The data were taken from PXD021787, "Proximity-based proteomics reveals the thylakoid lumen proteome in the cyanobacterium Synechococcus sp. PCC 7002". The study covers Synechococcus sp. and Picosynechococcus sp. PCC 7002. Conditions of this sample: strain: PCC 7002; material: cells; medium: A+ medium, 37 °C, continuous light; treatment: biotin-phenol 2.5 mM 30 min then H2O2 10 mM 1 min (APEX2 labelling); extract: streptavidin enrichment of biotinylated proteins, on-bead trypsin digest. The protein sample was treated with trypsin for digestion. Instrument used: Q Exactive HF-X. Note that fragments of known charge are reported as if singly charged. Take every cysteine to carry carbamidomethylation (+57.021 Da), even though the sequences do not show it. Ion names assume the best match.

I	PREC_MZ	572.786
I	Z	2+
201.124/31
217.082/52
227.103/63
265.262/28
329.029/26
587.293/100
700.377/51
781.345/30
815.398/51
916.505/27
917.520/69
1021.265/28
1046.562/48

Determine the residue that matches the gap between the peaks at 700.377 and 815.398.
Taking the difference yields 115.021, in agreement with aspartate (D), residue mass 115.027.

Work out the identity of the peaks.
m/z 217.08: b(2)
m/z 587.29: y(4)
m/z 700.38: y(5)
m/z 815.40: y(6)

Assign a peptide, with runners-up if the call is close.
TDLDLPWER (firm, 99%)

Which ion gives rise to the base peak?
m/z: 587.293 | Ion: y(4) | Description: the last 4 residues (PWER), charge 1+

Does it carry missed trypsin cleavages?
No, none.